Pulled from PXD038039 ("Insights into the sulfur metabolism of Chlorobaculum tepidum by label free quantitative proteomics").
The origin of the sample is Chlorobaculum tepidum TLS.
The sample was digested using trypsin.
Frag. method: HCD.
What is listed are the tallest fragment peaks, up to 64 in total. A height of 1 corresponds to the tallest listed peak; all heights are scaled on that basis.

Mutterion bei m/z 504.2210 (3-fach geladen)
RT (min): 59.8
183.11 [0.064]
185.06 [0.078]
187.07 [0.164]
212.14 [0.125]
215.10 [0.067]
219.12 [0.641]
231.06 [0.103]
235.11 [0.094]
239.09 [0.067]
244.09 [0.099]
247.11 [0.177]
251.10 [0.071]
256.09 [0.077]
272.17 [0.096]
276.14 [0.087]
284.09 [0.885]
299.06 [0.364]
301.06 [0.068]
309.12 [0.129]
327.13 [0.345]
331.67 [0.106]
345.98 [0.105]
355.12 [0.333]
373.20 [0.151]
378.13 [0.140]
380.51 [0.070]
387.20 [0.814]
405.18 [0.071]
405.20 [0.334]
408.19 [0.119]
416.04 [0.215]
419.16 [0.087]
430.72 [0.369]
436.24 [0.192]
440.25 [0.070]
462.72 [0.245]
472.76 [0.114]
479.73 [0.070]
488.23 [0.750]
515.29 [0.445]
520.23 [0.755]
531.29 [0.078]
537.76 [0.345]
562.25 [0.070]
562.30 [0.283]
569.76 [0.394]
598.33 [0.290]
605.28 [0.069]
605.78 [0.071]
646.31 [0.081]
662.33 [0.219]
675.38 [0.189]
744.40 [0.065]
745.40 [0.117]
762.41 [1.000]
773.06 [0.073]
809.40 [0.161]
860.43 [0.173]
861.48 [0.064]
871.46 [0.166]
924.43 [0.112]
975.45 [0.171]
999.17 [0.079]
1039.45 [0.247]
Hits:
#1 EGDAVDDFM(ox)KPDR	0.99
PTMs: oxidation on M9 | Calculated monoisotopic mass: 1509.6406 Da | Cleavages seen: 9 of 12 | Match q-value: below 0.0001 | Source protein: UDP-glucose 6-dehydrogenase (CT1177, Q8KD77)
Ions assigned:
183.11 [0.064] unassigned
185.06 [0.078] unassigned
187.07 [0.164] b2
212.14 [0.125] unassigned
215.10 [0.067] unassigned
219.12 [0.641] unassigned
231.06 [0.103] unassigned
235.11 [0.094] unassigned
239.09 [0.067] unassigned
244.09 [0.099] internal GDA
247.11 [0.177] unassigned
251.10 [0.071] unassigned
256.09 [0.077] unassigned
272.17 [0.096] unassigned
276.14 [0.087] unassigned
284.09 [0.885] b3-H2O
299.06 [0.364] unassigned
301.06 [0.068] unassigned
309.12 [0.129] unassigned
327.13 [0.345] unassigned
331.67 [0.106] y5++
345.98 [0.105] unassigned
355.12 [0.333] b4-H2O
373.20 [0.151] y6-CH4SO++
378.13 [0.140] internal DDF
380.51 [0.070] unassigned
387.20 [0.814] y3
405.18 [0.071] unassigned
405.20 [0.334] y6++
408.19 [0.119] unassigned
416.04 [0.215] unassigned
419.16 [0.087] unassigned
430.72 [0.369] y7-CH4SO++
436.24 [0.192] unassigned
440.25 [0.070] unassigned
462.72 [0.245] y7++
472.76 [0.114] unassigned
479.73 [0.070] unassigned
488.23 [0.750] y8-CH4SO++
515.29 [0.445] y4
520.23 [0.755] y8++
531.29 [0.078] unassigned
537.76 [0.345] y9-CH4SO++
562.25 [0.070] unassigned
562.30 [0.283] unassigned
569.76 [0.394] y9++
598.33 [0.290] y5-CH4SO
605.28 [0.069] y10++
605.78 [0.071] y10++ M+1
646.31 [0.081] unassigned
662.33 [0.219] y5
675.38 [0.189] unassigned
744.40 [0.065] unassigned
745.40 [0.117] y6-CH4SO
762.41 [1.000] unassigned
773.06 [0.073] unassigned
809.40 [0.161] y6
860.43 [0.173] unassigned
861.48 [0.064] unassigned
871.46 [0.166] unassigned
924.43 [0.112] y7
975.45 [0.171] y8-CH4SO
999.17 [0.079] unassigned
1039.45 [0.247] y8
Probably co-isolated: M(ox)VSISNVSR, 2+, precursor 504.76. Ions: b2 247.11, y5 562.30, y6 675.38, y7 762.41, y8 861.48